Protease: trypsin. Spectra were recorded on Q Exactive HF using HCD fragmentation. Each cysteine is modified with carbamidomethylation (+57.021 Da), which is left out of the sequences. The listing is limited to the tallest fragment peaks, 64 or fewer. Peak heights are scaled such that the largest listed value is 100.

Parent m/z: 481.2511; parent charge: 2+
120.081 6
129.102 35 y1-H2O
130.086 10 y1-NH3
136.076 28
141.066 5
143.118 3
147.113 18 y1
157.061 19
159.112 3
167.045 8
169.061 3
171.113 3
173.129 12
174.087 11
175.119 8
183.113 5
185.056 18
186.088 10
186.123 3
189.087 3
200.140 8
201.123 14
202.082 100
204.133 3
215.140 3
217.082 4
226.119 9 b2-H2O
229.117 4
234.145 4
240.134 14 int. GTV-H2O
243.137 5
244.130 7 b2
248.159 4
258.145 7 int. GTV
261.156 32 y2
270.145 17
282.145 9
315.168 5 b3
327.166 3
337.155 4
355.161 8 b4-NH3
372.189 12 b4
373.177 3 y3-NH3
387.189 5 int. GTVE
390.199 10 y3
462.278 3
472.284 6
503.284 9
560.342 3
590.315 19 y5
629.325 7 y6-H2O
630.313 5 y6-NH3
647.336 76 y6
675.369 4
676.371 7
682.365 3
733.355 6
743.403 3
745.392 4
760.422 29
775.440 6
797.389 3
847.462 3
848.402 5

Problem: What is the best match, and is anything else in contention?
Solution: KN(+0.98)AGTVENK [85%] / none of these [15%]

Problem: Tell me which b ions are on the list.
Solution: b2, b3 and b4.

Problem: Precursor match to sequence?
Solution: m/z (calc) = 481.2511; error = 0.0 ppm.

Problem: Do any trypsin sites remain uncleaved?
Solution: 1 missed, following K1.